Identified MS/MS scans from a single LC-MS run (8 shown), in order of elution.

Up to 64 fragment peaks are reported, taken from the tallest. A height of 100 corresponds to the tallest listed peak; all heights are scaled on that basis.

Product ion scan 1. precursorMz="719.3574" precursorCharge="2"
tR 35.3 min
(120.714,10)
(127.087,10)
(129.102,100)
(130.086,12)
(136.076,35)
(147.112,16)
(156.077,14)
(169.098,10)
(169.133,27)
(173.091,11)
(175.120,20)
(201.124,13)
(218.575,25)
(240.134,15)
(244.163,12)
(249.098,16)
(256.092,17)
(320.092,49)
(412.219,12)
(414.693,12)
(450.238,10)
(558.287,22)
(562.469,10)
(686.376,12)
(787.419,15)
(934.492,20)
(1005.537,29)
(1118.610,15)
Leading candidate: GDM[+15.9949]IAFTKEQGPK 99%
Annotated peaks: y1-H2O at 129.102, y1-NH3 at 130.086, y1 at 147.112, y2 at 244.163, b3-CH4SO at 256.092, b3 at 320.092, y4-NH3 at 412.219, y5 at 558.287, y6 at 686.376, y7 at 787.419, y8 at 934.492, y9 at 1005.537, y10 at 1118.610

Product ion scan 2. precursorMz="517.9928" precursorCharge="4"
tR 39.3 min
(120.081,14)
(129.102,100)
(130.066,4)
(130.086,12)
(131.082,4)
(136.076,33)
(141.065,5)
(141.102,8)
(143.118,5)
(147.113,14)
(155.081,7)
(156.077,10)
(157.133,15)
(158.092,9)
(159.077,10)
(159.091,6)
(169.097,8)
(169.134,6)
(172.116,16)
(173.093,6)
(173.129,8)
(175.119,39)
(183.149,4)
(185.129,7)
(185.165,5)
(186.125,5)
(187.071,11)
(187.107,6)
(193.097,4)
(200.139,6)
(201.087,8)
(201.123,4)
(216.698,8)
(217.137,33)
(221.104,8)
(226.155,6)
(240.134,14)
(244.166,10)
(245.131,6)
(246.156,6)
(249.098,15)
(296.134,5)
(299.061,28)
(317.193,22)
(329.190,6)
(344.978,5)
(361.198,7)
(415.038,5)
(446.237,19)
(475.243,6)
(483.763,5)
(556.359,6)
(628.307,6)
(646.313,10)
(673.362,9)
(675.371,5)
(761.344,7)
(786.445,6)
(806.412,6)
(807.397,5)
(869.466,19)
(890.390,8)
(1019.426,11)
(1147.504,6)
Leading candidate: MLADAEKYKEEDEAEAAR 99%
Annotated peaks: immonium Y at 136.076, y1-NH3 at 158.092, y1 at 175.119, a2 at 217.137, b2 at 245.131, y2 at 246.156, y3 at 317.193, y4 at 446.237, y6-H2O at 628.307, y6 at 646.313, y7 at 761.344, y8 at 890.390, y9 at 1019.426, y10 at 1147.504

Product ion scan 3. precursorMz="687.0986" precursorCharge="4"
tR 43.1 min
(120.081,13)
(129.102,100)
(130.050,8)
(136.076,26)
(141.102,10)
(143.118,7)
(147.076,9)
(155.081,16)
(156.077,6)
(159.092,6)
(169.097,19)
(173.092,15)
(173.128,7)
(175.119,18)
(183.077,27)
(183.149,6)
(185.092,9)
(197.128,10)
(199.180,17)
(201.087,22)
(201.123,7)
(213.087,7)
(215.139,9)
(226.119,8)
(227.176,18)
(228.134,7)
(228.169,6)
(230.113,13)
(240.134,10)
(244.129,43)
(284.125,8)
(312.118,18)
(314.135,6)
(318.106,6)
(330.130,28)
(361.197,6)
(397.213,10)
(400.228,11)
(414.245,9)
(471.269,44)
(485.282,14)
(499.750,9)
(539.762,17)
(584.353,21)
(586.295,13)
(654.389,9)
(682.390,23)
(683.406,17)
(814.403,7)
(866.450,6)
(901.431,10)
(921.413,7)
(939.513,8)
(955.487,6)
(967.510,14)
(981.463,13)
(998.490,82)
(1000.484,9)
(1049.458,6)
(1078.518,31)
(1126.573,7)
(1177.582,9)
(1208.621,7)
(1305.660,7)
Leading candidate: EAEIPPERETVGPDVKPSEVDAPAGR 90%
Annotated peaks: a2 at 173.092, y1 at 175.119, b2-H2O at 183.077, b2 at 201.087, int. PAG at 226.119, int. APA at 240.134, int. DAP at 284.125, b3-H2O at 312.118, int. PSE at 314.135, b3 at 330.130, y4 at 400.228, y5 at 471.269, y10^2+ at 499.750, y6 at 586.295, y8 at 814.403, y9 at 901.431, y10-NH3 at 981.463, y10 at 998.490, y11 at 1126.573, y23^2+ at 1208.621

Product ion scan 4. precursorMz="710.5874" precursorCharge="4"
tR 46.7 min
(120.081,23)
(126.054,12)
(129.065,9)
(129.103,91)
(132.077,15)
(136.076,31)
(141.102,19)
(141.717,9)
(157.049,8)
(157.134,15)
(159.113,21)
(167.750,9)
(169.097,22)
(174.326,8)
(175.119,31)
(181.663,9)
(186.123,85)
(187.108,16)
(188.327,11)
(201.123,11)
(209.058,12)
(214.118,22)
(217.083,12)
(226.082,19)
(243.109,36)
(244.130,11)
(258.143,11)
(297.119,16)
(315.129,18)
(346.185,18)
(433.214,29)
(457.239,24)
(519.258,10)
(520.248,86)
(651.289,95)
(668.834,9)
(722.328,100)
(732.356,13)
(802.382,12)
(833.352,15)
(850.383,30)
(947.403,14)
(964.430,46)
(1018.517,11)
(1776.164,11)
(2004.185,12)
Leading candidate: NVKDFGAKGDGVTDDTAAINQAMSSGNR 90%
Annotated peaks: immonium F at 120.081, int. GA at 129.065, y1 at 175.119, a2 at 186.123, int. VT at 201.123, b2 at 214.118, int. TD at 217.083, int. NQ at 243.109, int. KD at 244.130, int. GVT at 258.143, y3 at 346.185, y4 at 433.214, b4 at 457.239, y5 at 520.248, y6 at 651.289, y7 at 722.328, y8-NH3 at 833.352, y8 at 850.383, y9-NH3 at 947.403, y9 at 964.430

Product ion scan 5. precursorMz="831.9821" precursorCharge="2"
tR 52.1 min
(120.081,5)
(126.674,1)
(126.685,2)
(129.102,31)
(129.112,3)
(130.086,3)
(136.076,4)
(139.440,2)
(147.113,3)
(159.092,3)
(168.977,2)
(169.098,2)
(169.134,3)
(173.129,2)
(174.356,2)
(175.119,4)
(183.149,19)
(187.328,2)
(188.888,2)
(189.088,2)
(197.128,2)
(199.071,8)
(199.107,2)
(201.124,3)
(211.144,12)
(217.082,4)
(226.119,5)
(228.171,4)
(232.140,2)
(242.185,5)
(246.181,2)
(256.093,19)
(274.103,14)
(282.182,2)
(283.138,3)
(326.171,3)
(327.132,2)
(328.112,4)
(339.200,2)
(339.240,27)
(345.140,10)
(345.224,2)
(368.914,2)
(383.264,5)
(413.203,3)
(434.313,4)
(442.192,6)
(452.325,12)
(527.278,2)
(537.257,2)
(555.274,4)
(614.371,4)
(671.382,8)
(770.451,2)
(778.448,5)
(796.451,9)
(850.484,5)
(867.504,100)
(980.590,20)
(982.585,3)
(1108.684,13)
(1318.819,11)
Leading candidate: DTGAPIKIPVGPATLGR 99%
Annotated peaks: immonium R at 129.112, int. AP at 169.098, int. PV-CO at 169.134, y1 at 175.119, int. PI-CO at 183.149, a2 at 189.088, int. PV at 197.128, b2-H2O at 199.071, int. PI at 211.144, b2 at 217.082, int. GAP at 226.119, y2 at 232.140, int. IK at 242.185, b3-H2O at 256.093, b3 at 274.103, int. API at 282.182, b4-H2O at 327.132, int. GAPI at 339.200, int. PIK at 339.240, b4 at 345.140, y3 at 345.224, b5 at 442.192, int. PIKI at 452.325, a6 at 527.278, b6 at 555.274, y7 at 671.382, y8 at 770.451, b8-H2O at 778.448, b8 at 796.451, y9-NH3 at 850.484, y9 at 867.504, y10 at 980.590, y11 at 1108.684, y13 at 1318.819

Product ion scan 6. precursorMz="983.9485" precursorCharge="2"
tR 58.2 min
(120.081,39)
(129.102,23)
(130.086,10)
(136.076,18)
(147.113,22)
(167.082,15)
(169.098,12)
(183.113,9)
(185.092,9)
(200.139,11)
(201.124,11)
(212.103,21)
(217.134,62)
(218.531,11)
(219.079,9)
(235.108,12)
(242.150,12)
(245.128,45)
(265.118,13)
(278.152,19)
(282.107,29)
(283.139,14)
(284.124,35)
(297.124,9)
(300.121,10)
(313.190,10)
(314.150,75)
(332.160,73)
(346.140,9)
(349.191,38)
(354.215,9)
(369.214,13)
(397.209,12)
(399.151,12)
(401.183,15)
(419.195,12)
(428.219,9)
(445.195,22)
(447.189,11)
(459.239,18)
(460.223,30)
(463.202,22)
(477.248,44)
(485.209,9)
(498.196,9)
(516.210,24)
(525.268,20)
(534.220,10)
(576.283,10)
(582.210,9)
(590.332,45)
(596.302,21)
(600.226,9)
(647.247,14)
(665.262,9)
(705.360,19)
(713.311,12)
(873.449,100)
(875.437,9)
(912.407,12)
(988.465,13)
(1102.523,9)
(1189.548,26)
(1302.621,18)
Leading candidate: DSPFSMISNDPADIQAMK 99%
Annotated peaks: immonium F at 120.081, y1-H2O at 129.102, y1-NH3 at 130.086, y1 at 147.113, int. SP-H2O at 167.082, int. PA at 169.098, int. IS-H2O at 183.113, int. SP at 185.092, int. IS at 201.124, int. PF-CO at 217.134, int. SM at 219.079, int. FS at 235.108, int. IQ at 242.150, int. PF at 245.128, y2 at 278.152, b3-H2O at 282.107, int. DPA at 284.124, b3 at 300.121, y3-NH3 at 332.160, y3 at 349.191, int. PADI at 397.209, int. DPAD at 399.151, a4 at 419.195, b4 at 447.189, y4-H2O at 459.239, y4-NH3 at 460.223, int. PFSM at 463.202, y4 at 477.248, b5-H2O at 516.210, int. PADIQ at 525.268, b5 at 534.220, int. PFSMI at 576.283, y5 at 590.332, int. PADIQA at 596.302, b6-H2O at 647.247, b6 at 665.262, y6 at 705.360, y8 at 873.449, y9 at 988.465, y10 at 1102.523, y11 at 1189.548, y12 at 1302.621

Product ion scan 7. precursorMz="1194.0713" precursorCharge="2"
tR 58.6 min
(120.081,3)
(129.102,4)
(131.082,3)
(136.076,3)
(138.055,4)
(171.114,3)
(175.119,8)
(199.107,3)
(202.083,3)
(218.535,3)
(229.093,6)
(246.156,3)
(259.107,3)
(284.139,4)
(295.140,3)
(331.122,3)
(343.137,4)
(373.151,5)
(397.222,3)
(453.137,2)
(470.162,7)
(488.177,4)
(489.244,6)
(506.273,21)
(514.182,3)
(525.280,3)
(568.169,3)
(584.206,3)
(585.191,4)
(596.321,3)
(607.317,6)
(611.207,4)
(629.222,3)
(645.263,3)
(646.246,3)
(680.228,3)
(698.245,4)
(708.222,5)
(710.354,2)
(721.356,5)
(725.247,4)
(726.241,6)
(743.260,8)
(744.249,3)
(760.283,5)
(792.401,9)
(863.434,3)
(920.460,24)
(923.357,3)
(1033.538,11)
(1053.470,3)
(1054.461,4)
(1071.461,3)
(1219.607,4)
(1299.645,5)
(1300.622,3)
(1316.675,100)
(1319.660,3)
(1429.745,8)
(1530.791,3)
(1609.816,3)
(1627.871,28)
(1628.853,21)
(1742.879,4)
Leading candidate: SADGSNNNPTLPWLGAANTPYAR 99%
Annotated peaks: a2 at 131.082, immonium Y at 136.076, int. LG at 171.114, y1 at 175.119, int. PT at 199.107, int. SN at 202.083, int. NN at 229.093, y2 at 246.156, int. PW at 284.139, b4 at 331.122, int. NNN at 343.137, int. LPW at 397.222, y4-NH3 at 489.244, y4 at 506.273, b6-H2O at 514.182, int. PWLGA at 525.280, int. PWLGAA at 596.321, y5 at 607.317, b7-NH3 at 629.222, b7 at 646.246, y6 at 721.356, b8-NH3 at 743.260, b8 at 760.283, y7 at 792.401, y8 at 863.434, y9 at 920.460, y10 at 1033.538, b11-H2O at 1053.470, b11-NH3 at 1054.461, b11 at 1071.461, y11 at 1219.607, y12-NH3 at 1299.645, y12 at 1316.675, y13 at 1429.745, y14 at 1530.791, y15 at 1627.871

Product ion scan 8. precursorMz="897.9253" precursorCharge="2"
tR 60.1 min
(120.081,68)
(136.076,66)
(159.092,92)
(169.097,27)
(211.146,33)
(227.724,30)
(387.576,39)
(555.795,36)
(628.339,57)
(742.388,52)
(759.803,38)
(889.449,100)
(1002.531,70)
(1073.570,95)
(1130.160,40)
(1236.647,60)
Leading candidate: EGADWYAIFNPEVQR 90%
Annotated peaks: immonium F at 120.081, immonium Y at 136.076, immonium W at 159.092, y5 at 628.339, y6 at 742.388, y7 at 889.449, y8 at 1002.531, y9 at 1073.570

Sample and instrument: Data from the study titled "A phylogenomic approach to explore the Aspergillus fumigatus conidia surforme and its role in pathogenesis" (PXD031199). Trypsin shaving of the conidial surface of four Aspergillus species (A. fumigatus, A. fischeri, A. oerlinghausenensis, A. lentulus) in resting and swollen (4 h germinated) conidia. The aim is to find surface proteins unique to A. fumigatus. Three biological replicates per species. The sample was digested using trypsin. Data were collected on Q Exactive HF.